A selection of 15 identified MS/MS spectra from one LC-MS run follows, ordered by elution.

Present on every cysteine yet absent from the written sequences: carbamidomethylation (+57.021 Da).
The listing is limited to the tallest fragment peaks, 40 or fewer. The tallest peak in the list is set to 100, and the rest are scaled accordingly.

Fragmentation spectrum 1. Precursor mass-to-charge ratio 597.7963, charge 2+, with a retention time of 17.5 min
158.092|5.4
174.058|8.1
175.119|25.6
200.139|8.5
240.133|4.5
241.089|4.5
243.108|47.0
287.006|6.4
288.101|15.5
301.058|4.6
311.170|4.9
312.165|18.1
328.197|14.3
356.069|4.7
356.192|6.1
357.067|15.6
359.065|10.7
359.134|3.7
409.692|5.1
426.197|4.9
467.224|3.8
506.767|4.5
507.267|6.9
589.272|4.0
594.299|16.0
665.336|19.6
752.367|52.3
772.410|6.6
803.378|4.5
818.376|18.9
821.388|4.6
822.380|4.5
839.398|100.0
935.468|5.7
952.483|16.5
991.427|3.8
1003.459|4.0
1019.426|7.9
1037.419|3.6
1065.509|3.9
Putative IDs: {"AGNLSSASNFAR": "99%"}
Modifications: none; Formula: C49H79N17O18; Monoisotopic mass: 1193.5789 Da; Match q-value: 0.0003
Ion assignments: {"y(1)-NH3": 158.092, "y(1)": 175.119, "b(3)": 243.108, "a(4)": 328.197, "b(4)": 356.192, "b(5)-NH3": 426.197, "y(4)": 507.267, "y(5)": 594.299, "y(6)": 665.336, "y(7)": 752.367, "y(8)-H2O": 821.388, "y(8)-NH3": 822.380, "y(8)": 839.398, "y(9)": 952.483}

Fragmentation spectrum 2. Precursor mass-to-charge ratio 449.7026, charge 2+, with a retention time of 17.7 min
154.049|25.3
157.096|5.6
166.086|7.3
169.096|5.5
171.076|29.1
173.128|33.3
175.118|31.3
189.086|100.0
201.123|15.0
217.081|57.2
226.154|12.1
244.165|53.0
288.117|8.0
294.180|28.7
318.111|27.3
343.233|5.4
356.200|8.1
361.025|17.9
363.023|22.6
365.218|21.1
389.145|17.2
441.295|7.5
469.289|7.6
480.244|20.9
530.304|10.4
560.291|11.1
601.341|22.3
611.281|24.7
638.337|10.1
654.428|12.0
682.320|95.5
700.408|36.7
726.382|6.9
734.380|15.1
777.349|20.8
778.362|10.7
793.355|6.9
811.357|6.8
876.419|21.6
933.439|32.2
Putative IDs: {"SEAMDAFK": "99%"}
Modifications: none; Formula: C38H59N9O14S; Monoisotopic mass: 897.3902 Da; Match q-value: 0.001
Ion assignments: {"a(2)": 189.086, "b(2)": 217.081, "b(3)": 288.117, "y(2)": 294.180, "int AMD": 318.111, "y(3)": 365.218, "int AMDA": 389.145, "y(4)": 480.244, "y(5)": 611.281, "y(6)": 682.320, "y(7)-H2O": 793.355, "y(7)": 811.357}

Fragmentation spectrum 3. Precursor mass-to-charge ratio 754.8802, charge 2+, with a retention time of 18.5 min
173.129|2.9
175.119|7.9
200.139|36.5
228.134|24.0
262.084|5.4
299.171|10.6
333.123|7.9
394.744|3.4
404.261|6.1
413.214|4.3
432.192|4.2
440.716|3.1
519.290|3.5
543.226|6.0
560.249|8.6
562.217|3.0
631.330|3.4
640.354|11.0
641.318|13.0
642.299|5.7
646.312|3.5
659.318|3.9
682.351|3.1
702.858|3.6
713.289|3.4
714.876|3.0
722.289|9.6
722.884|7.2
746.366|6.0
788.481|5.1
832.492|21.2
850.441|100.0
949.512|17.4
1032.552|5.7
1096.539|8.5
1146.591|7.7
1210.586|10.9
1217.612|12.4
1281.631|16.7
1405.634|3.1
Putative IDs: {"NIANM[+15.9949]VPAYDKTR": "99%"}
Modifications: oxidation on M5; Formula: C64H105N19O21S; Monoisotopic mass: 1507.7453 Da; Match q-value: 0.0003
Ion assignments: {"y(1)": 175.119, "a(2)": 200.139, "b(2)": 228.134, "int NM[+15.9949]": 262.084, "b(3)": 299.171, "int ANM[+15.9949]": 333.123, "y(3)": 404.261, "b(4)": 413.214, "int ANM[+15.9949]V": 432.192, "y(4)": 519.290, "b(5)-NH3": 543.226, "b(5)": 560.249, "y(11)²⁺": 641.318, "b(6)": 659.318, "y(5)": 682.351, "precursor-CH4SO²⁺": 722.884, "precursor-NH3²⁺": 746.366, "y(7)": 850.441, "y(8)": 949.512, "y(9)-CH4SO": 1032.552, "y(9)": 1096.539, "y(10)-CH4SO": 1146.591, "y(10)": 1210.586, "y(11)": 1281.631}

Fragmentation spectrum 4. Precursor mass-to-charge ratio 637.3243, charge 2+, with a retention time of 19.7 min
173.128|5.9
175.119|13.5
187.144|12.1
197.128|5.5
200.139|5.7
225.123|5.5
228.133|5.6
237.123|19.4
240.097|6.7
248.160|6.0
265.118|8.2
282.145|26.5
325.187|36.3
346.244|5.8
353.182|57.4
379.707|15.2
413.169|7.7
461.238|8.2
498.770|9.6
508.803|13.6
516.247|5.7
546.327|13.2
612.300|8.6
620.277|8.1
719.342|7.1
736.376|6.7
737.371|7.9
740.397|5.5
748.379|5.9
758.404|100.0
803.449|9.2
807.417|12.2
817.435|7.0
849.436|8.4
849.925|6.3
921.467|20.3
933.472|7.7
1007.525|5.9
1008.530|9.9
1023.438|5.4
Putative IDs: {"[-17.0265]-QIGAYPDAEKAK": "99%"}
Modifications: cyclisation to pyroglutamate on the N-terminus; Formula: C57H88N14O19; Monoisotopic mass: 1272.6350 Da; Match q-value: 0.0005
Ion assignments: {"a(2)": 197.128, "y(2)-H2O": 200.139, "b(2)": 225.123, "b(3)-NH3": 265.118, "b(3)": 282.145, "a(4)": 325.187, "y(3)": 346.244, "b(4)": 353.182, "y(7)²⁺": 379.707, "int PDAE": 413.169, "y(8)²⁺": 461.238, "b(5)": 516.247, "y(5)": 546.327, "int PDAEKA": 612.300, "y(7)-H2O": 740.397, "y(7)": 758.404, "y(8)": 921.467}

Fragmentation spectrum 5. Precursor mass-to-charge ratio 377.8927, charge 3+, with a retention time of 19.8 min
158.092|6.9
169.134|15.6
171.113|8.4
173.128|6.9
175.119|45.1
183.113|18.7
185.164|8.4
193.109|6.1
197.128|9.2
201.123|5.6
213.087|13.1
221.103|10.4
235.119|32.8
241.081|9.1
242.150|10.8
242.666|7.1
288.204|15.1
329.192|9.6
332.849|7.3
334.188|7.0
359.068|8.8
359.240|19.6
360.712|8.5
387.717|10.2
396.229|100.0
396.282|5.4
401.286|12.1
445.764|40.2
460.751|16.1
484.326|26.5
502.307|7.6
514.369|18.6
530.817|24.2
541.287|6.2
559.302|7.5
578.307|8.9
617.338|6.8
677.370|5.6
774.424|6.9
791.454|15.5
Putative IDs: {"AGIVPVTYRR": "99%"}
Modifications: none; Formula: C51H86N16O13; Monoisotopic mass: 1130.6560 Da; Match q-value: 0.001
Ion assignments: {"y(1)-NH3": 158.092, "int VP-CO": 169.134, "int GI": 171.113, "int VT-CO": 173.128, "y(1)": 175.119, "int VT-H2O": 183.113, "int VP": 197.128, "int VT": 201.123, "b(3)": 242.150, "y(6)-NH3²⁺": 387.717, "y(6)²⁺": 396.229, "y(7)²⁺": 445.764, "y(8)²⁺": 502.307, "y(9)²⁺": 530.817, "y(4)-NH3": 578.307, "int PVTYR": 617.338, "y(5)-NH3": 677.370, "y(6)-NH3": 774.424, "y(6)": 791.454}

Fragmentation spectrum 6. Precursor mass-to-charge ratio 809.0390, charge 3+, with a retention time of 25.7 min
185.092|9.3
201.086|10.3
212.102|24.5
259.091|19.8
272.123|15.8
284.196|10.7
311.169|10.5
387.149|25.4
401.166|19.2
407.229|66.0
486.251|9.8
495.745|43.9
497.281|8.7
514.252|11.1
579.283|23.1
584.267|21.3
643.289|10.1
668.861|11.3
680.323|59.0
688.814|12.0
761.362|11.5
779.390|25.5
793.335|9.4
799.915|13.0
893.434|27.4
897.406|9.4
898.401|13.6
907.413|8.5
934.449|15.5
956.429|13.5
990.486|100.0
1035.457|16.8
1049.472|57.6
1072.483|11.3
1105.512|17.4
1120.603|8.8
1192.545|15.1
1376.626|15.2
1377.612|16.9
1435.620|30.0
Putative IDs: {"AAEELEKYDPSSDPNVTGDPYK": "99%"}
Modifications: none; Formula: C105H157N25O41; Monoisotopic mass: 2424.0969 Da; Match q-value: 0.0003
Ion assignments: {"int PS": 185.092, "int AE": 201.086, "int PN": 212.102, "int EE": 259.091, "b(3)": 272.123, "int PNV": 311.169, "int DPSS": 387.149, "b(4)": 401.166, "y(3)": 407.229, "a(5)": 486.251, "y(9)²⁺": 495.745, "b(5)": 514.252, "int PNVTGD": 584.267, "b(6)": 643.289, "y(6)": 680.323, "y(13)²⁺": 688.814, "y(7)": 779.390, "y(8)": 893.434, "b(8)": 934.449, "y(17)²⁺": 956.429, "y(9)": 990.486, "b(9)": 1049.472, "y(10)": 1105.512, "y(11)": 1192.545, "y(13)": 1376.626, "b(13)": 1435.620}

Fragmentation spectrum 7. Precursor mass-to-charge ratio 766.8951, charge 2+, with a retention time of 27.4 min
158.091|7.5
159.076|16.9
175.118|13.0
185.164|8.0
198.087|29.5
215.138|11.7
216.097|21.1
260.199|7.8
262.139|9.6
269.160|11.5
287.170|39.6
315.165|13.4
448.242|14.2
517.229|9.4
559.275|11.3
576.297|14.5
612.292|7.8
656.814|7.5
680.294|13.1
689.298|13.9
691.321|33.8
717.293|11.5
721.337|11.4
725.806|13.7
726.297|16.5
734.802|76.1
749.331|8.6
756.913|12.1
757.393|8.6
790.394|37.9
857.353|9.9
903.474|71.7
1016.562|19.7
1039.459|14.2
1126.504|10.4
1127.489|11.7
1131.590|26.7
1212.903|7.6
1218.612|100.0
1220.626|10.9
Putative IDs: {"ASGVSDILVDQSVDK": "99%"}
Modifications: none; Formula: C64H109N17O26; Monoisotopic mass: 1531.7730 Da; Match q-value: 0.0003
Ion assignments: {"b(2)": 159.076, "b(3)-H2O": 198.087, "b(3)": 216.097, "y(2)": 262.139, "a(4)": 287.170, "b(4)": 315.165, "y(4)": 448.242, "b(6)": 517.229, "y(5)-NH3": 559.275, "y(5)": 576.297, "b(7)-H2O": 612.292, "y(6)": 691.321, "y(7)": 790.394, "y(8)": 903.474, "y(9)": 1016.562, "y(10)": 1131.590, "y(11)": 1218.612}

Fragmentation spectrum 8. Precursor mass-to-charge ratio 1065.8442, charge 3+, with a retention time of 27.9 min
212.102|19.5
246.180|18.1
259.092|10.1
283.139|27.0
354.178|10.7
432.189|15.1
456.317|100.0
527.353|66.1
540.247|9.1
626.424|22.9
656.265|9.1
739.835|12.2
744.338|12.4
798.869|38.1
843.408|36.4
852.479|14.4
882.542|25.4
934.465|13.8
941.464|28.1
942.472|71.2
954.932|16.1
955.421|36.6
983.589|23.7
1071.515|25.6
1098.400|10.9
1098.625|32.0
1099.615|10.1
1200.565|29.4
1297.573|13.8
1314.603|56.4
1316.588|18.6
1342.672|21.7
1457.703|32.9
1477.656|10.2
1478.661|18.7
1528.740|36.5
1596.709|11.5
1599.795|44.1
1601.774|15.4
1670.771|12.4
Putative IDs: {"KEVEEEVVEENPNAAADDEDTGAQVAPIVK": "99%"}
Modifications: none; Formula: C134H215N35O55; Monoisotopic mass: 3194.5103 Da; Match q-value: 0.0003
Ion assignments: {"int NP": 212.102, "y(2)": 246.180, "int EE": 259.092, "int PNA": 283.139, "int PNAA": 354.178, "y(4)": 456.317, "y(5)": 527.353, "y(6)": 626.424, "b(6)": 744.338, "b(14)²⁺": 798.869, "b(7)": 843.408, "y(9)": 882.542, "y(19)²⁺": 941.464, "b(8)": 942.472, "y(10)": 983.589, "b(9)": 1071.515, "y(11)": 1098.625, "b(10)": 1200.565, "b(11)-NH3": 1297.573, "b(11)": 1314.603, "y(13)": 1342.672, "y(14)": 1457.703, "y(15)": 1528.740, "b(14)": 1596.709, "y(16)": 1599.795}

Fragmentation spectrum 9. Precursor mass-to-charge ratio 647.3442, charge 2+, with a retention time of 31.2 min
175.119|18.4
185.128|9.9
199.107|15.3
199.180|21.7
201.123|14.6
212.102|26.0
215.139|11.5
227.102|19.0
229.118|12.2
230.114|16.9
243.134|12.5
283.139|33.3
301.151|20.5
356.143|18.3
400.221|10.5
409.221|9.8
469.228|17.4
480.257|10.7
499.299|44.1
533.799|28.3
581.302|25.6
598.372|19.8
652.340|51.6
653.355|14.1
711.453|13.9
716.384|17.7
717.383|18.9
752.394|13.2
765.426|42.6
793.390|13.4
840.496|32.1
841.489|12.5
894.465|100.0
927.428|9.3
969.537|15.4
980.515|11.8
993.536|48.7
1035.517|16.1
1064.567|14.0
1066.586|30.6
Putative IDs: {"AASAVELATAFSR": "99%"}
Modifications: none; Formula: C56H92N16O19; Monoisotopic mass: 1292.6725 Da; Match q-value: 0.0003
Ion assignments: {"y(1)": 175.119, "int LA": 185.128, "int VE-CO": 201.123, "b(3)-H2O": 212.102, "int EL-CO": 215.139, "int VE": 229.118, "b(3)": 230.114, "int EL": 243.134, "b(4)-H2O": 283.139, "b(4)": 301.151, "b(5)": 400.221, "y(3)": 409.221, "y(4)": 480.257, "y(5)": 581.302, "y(6)": 652.340, "y(7)": 765.426, "y(8)": 894.465, "y(9)": 993.536, "y(10)": 1064.567}

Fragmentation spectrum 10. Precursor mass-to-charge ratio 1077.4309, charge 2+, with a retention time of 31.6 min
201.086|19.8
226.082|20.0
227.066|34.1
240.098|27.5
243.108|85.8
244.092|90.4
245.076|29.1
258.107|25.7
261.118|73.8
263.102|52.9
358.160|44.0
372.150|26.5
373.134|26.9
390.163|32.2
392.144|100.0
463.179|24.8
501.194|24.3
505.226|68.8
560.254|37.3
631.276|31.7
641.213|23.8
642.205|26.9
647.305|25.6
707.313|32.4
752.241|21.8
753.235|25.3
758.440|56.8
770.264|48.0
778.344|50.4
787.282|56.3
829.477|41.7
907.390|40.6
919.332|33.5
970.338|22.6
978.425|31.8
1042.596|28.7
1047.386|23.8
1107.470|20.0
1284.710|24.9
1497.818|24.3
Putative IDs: {"FDELMAAEAEQNGDNEEQN": "99%"}
Modifications: none; Formula: C86H128N24O39S; Monoisotopic mass: 2152.8491 Da; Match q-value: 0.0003
Ion assignments: {"int AE": 201.086, "int DE-H2O": 227.066, "int EQ-H2O": 240.098, "y(2)-H2O": 243.108, "y(2)-NH3": 244.092, "int DE": 245.076, "int EQ": 258.107, "y(2)": 261.118, "b(2)": 263.102, "int DEL": 358.160, "y(3)-H2O": 372.150, "y(3)-NH3": 373.134, "y(3)": 390.163, "b(3)": 392.144, "y(4)-H2O": 501.194, "b(4)": 505.226, "b(6)": 707.313, "b(7)": 778.344, "y(7)-H2O": 787.282, "b(8)": 907.390, "y(8)": 919.332, "b(9)": 978.425, "y(9)": 1047.386, "b(10)": 1107.470}

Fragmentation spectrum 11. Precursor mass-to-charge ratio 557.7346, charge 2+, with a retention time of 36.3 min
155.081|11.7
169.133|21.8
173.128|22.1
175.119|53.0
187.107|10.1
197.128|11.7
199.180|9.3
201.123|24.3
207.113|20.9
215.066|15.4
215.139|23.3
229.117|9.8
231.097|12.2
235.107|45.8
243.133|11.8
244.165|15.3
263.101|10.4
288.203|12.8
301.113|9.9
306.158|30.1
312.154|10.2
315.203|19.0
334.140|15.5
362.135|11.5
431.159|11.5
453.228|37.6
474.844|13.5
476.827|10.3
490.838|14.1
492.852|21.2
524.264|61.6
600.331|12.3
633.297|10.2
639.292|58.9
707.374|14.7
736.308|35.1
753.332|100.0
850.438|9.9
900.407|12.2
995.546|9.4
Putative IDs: {"[+42.0106]-GDFNDAFMR": "99%"}
Modifications: acetylation on the N-terminus; Formula: C48H67N13O16S; Monoisotopic mass: 1113.4549 Da; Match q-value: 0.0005
Ion assignments: {"y(1)": 175.119, "b(2)": 215.066, "int DF-CO": 235.107, "int DF": 263.101, "int NDA": 301.113, "y(2)": 306.158, "a(3)": 334.140, "b(3)": 362.135, "y(3)": 453.228, "y(4)": 524.264, "y(5)": 639.292, "y(6)-NH3": 736.308, "y(6)": 753.332, "y(7)": 900.407}

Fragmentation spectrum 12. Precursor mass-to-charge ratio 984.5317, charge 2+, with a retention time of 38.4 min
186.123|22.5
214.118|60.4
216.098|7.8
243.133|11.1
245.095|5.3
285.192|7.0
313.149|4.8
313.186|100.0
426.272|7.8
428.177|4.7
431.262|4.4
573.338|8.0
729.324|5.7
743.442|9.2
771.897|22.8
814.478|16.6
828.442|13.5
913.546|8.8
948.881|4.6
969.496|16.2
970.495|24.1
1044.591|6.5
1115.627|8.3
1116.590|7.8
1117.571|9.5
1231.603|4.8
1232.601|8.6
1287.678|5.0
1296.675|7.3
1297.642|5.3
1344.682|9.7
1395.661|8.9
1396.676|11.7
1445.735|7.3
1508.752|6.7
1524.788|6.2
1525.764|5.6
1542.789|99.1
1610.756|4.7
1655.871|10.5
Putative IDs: {"NVVLPTGGDAMVAGLAAANVK": "99%"}
Modifications: none; Formula: C85H146N24O27S; Monoisotopic mass: 1967.0510 Da; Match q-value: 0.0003
Ion assignments: {"a(2)": 186.123, "b(2)": 214.118, "int TGG": 216.098, "a(3)": 285.192, "int PTGG": 313.149, "b(3)": 313.186, "b(4)": 426.272, "int PTGGD": 428.177, "y(4)": 431.262, "y(6)": 573.338, "y(8)": 743.442, "y(17)²⁺": 771.897, "y(9)": 814.478, "y(18)²⁺": 828.442, "y(10)": 913.546, "y(11)": 1044.591, "y(12)": 1115.627, "y(14)": 1287.678, "y(15)": 1344.682, "y(16)": 1445.735, "y(17)-H2O": 1524.788, "y(17)-NH3": 1525.764, "y(17)": 1542.789, "y(18)": 1655.871}

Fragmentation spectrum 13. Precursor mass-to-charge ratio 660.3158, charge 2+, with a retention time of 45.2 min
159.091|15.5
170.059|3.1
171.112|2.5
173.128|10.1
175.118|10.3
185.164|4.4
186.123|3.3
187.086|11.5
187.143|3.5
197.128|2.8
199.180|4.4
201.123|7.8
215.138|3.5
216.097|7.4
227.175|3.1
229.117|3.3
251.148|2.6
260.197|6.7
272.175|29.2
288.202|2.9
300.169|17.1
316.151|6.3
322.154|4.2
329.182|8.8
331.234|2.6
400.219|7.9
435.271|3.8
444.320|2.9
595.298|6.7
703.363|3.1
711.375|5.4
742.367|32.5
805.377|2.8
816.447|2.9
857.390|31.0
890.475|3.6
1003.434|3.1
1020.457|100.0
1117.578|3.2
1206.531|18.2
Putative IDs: {"IWYDFCFLR": "99%"}
Modifications: only the fixed ones; Formula: C65H86N14O14S; Monoisotopic mass: 1318.6169 Da; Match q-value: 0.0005
Ion assignments: {"imm(W)": 159.091, "y(1)": 175.118, "a(2)": 272.175, "y(2)": 288.202, "b(2)": 300.169, "y(3)": 435.271, "y(4)": 595.298, "y(5)": 742.367, "y(6)": 857.390, "y(7)-NH3": 1003.434, "y(7)": 1020.457, "y(8)": 1206.531}

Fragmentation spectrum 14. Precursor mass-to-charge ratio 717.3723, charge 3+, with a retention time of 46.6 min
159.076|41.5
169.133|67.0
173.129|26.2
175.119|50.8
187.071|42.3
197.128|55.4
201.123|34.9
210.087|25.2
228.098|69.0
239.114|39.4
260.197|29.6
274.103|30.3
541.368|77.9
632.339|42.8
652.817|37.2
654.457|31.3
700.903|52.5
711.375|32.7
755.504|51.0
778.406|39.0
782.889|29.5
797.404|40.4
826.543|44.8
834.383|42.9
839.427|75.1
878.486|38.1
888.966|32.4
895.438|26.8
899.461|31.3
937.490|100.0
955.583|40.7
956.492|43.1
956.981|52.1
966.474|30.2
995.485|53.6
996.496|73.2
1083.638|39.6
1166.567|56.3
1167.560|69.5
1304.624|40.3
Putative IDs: {"DAGYETMTVVQEATLPAILK": "90%"}
Modifications: none; Formula: C95H156N22O32S; Monoisotopic mass: 2149.0977 Da; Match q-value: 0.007
Ion assignments: {"a(2)": 159.076, "b(2)": 187.071, "y(2)": 260.197, "y(5)": 541.368, "y(6)": 654.457, "precursor-H2O³⁺": 711.375, "y(7)": 755.504, "y(8)": 826.543, "y(9)": 955.583, "y(10)": 1083.638}

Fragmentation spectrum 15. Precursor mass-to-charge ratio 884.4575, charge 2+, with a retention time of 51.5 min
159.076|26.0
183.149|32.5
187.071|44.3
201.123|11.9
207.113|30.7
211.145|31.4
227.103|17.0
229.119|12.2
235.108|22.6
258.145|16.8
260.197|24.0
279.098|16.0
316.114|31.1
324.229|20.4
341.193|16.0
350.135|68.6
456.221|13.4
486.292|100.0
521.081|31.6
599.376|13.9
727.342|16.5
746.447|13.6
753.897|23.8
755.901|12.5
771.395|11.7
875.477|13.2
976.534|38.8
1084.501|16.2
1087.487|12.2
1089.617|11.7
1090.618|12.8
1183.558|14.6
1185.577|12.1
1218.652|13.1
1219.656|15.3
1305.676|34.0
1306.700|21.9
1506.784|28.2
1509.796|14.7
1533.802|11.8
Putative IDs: {"AYDLSELTEFLPELK": "99%"}
Modifications: none; Formula: C82H126N16O27; Monoisotopic mass: 1766.8978 Da; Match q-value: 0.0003
Ion assignments: {"int LP-CO": 183.149, "int LS": 201.123, "a(2)": 207.113, "int LP": 211.145, "int PE": 227.103, "int DL": 229.119, "b(2)": 235.108, "y(2)": 260.197, "int YD": 279.098, "b(3)": 350.135, "y(4)": 486.292, "y(5)": 599.376, "y(6)": 746.447, "y(8)": 976.534, "y(9)": 1089.617, "y(9) 13C": 1090.618, "y(10)": 1218.652, "y(10) 13C": 1219.656, "y(13)": 1533.802}

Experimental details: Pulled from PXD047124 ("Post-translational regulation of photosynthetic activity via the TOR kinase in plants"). The sample was taken from Nicotiana benthamiana. Sample conditions: material: leaf. The peptides come from proteins digested with trypsin. Note that the data were acquired on Q Exactive with HCD fragmentation.